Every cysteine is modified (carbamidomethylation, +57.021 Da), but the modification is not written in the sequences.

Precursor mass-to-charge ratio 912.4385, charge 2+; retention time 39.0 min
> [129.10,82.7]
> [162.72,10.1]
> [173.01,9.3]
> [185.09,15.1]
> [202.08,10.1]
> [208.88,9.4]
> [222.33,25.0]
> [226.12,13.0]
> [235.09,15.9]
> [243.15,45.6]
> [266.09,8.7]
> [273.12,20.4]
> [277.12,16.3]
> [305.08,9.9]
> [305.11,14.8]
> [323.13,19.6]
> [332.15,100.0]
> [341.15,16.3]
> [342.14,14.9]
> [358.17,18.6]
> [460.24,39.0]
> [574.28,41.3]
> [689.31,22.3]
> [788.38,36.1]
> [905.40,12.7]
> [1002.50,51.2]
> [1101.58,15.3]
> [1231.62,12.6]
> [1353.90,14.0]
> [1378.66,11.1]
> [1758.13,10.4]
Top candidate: TGNSSFEVTLVDNKPSE
Probability correct: 99%
Formula: C77H122N20O31 | Matched intensity: 64% | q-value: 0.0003 | Species: Sordaria macrospora
Fragment annotation:
332.15,y3
1002.50,y9
243.15,internal NK
574.28,y5
460.24,y4
788.38,y7
689.31,y6
273.12,b3
358.17,internal DNK
277.12,internal FE
235.09,y2
1101.58,y10
185.09,internal PS
342.14,b4-18
905.40,b9-18
202.08,internal NS

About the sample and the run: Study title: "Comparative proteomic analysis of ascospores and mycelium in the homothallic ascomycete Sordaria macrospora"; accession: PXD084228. This sample is of Sordaria macrospora origin. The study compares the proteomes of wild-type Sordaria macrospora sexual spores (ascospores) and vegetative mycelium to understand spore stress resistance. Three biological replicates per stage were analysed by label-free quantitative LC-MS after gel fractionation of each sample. Recorded for this sample: genotype: wild type; medium: SWG medium. The protease here was trypsin. The fragmentation method was HCD, and the measurements were made on Q Exactive HF.